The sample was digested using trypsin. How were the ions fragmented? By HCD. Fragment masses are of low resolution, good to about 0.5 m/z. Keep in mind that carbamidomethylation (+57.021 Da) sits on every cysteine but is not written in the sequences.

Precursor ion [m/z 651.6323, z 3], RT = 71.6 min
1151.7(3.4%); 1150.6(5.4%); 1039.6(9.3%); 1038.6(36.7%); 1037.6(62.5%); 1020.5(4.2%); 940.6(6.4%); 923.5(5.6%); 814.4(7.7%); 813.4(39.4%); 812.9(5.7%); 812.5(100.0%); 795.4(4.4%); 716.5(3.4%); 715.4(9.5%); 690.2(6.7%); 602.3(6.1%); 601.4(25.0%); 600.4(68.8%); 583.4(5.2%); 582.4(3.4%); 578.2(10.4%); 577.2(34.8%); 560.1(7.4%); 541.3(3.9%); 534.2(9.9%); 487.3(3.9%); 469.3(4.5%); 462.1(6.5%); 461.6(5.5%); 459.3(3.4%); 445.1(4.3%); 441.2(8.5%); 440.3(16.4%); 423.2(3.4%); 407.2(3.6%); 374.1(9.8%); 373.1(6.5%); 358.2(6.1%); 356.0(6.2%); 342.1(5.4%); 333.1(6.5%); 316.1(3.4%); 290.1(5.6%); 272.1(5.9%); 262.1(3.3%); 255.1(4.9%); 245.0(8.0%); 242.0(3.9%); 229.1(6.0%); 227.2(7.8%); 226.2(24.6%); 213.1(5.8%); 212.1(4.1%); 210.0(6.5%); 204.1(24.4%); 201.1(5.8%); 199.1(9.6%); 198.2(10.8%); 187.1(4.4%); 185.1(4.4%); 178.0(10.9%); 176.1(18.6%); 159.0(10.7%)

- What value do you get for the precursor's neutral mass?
  The calculation (m/z − 1.00728) × 3 returns 1951.875 Da.

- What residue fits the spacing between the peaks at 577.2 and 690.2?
  The gap is 113.0, which matches leucine or isoleucine (L/I), residue mass 113.1.

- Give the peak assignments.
  440.3 y4, 600.4 y5 +C, 715.4 y6 +D, 812.5 y7 +P, 940.6 y8 +Q, 1037.6 y9 +P, 1150.6 y10 +L, 204.1 b1 +(+43.01)-C, 333.1 b2 +E, 462.1 b3 +E, 577.2 b4 +D, 690.2 b5 +L, 582.4 y5-H2O, 583.4 y5-NH3, 795.4 y7-NH3, 923.5 y8-NH3, 1020.5 y9-NH3, 176.1 a1, 578.2 b4+i, 601.4 y5+i, 716.5 y6+i, 1038.6 y9+i, 1151.7 y10+i

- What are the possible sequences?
  (+43.01)-CEEDLLLPQPDCPAPR, probability 0.90

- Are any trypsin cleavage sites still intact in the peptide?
  The peptide contains none.

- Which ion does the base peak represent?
  mz=812.5; ion=y7; description=the last 7 residues (PDCPAPR), charge 1+

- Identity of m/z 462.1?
  The peak at m/z 462.1 is assigned to b3, which represents the first 3 residues (CEE), charge 1+.